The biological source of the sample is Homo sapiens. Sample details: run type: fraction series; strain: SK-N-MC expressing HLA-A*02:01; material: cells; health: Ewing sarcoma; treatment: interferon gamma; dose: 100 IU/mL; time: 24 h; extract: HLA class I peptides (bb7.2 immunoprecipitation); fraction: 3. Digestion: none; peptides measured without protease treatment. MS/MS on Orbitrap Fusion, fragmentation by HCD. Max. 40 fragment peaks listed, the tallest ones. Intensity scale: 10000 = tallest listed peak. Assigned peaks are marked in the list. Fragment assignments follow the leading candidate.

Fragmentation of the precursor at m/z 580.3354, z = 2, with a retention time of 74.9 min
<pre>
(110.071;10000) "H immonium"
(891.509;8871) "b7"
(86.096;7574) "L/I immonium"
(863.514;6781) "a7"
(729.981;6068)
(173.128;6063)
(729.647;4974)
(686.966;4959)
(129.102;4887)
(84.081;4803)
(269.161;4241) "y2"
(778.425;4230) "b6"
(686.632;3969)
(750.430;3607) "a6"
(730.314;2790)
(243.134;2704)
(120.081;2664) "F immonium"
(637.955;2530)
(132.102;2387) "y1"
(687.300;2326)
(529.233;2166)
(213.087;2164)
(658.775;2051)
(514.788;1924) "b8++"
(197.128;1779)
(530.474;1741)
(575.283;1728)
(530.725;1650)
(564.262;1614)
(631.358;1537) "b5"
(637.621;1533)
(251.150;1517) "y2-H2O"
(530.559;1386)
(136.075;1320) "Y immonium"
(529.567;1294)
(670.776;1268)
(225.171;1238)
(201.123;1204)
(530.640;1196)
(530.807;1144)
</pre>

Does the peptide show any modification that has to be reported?
The answer is no.

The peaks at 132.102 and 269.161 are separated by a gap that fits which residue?
Peak-to-peak difference 137.059; matches histidine (H), residue mass 137.059.

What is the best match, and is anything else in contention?
RIYPTFLHL
P(correct): 0.95

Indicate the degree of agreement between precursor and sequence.
The theoretical m/z is 580.3348, which gives an error of +1.1 ppm.

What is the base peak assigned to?
The signal at m/z 110.071 corresponds to H immonium, namely the immonium ion of histidine.

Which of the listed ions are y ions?
y1 and y2.